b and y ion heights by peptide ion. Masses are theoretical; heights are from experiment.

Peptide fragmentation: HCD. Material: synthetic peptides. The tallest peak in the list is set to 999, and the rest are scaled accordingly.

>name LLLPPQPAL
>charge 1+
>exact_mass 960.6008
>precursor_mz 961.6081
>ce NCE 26
# Product m/z	Height	ion
203.139	20	y(2)
227.175	10	b(2)
300.192	20	y(3)
437.312	30	b(4)
525.303	30	y(5)
622.356	999	y(6)
662.424	130	b(6)
735.440	70	y(7)
830.513	20	b(8)

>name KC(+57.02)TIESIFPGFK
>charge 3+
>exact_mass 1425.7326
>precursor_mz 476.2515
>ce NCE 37
# Product m/z	Height	ion
147.113	150	y(1)
224.631	80	y(4)^2
289.133	70	b(2)
294.181	240	y(2)
351.203	260	y(3)
390.181	110	b(3)
448.255	999	y(4)
503.265	120	b(4)
595.324	360	y(5)
632.307	80	b(5)
719.339	110	b(6)
795.440	60	y(7)
832.423	30	b(7)

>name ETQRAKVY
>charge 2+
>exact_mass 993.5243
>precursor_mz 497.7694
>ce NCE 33
# Product m/z	Height	ion
182.081	649	y(1)
281.150	280	y(2)
407.233	729	b(7)^2
433.248	80	y(7)^2
515.257	100	b(4)
586.294	180	b(5)
636.383	90	y(5)
714.389	999	b(6)
764.441	140	y(6)
813.458	200	b(7)

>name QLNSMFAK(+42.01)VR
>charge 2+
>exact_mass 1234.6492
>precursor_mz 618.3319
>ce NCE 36
# Product m/z	Height	ion
175.119	250	y(1)
242.150	160	b(2)
274.187	120	y(2)
356.193	40	b(3)
444.293	190	y(3)
515.330	490	y(4)
662.398	999	y(5)
721.334	10	b(6)
793.439	390	y(6)
880.471	460	y(7)
994.514	979	y(8)
1107.598	90	y(9)

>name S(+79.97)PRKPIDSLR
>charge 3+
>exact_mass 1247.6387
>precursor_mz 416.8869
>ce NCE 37
# Product m/z	Height	ion
175.119	360	y(1)
288.203	70	y(2)
350.703	30	y(6)^2
375.235	609	y(3)
490.262	999	y(4)
492.801	20	y(8)^2
541.327	30	y(9)^2
603.346	250	y(5)
700.399	130	y(6)
828.494	10	y(7)

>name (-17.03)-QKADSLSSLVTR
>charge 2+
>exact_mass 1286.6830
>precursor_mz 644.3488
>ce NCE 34
# Product m/z	Height	ion
175.119	110	y(1)
240.134	290	b(2)
276.167	120	y(2)
311.171	190	b(3)
357.177	20	b(7)^2
375.235	100	y(3)
426.198	270	b(4)
488.319	80	y(4)
513.230	70	b(5)
575.351	270	y(5)
588.833	20	y(11)^2
626.314	70	b(6)
662.383	999	y(6)
713.346	20	b(7)
775.467	260	y(7)
862.499	380	y(8)
913.463	10	b(9)
977.526	240	y(9)
1048.563	230	y(10)

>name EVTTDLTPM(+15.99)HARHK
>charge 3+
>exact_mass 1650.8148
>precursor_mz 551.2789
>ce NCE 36
# Product m/z	Height	ion
147.113	185	y(1)
229.118	337	b(2)
284.172	174	y(2)
330.166	250	b(3)
431.214	163	b(4)
440.273	141	y(3)
446.732	999	y(7)^2
497.256	369	y(8)^2
511.310	250	y(4)
553.798	119	y(9)^2
611.311	402	y(10)^2
648.369	337	y(5)
661.835	326	y(11)^2
712.359	326	y(12)^2
795.404	54	y(6)
892.457	847	y(7)
993.505	141	y(8)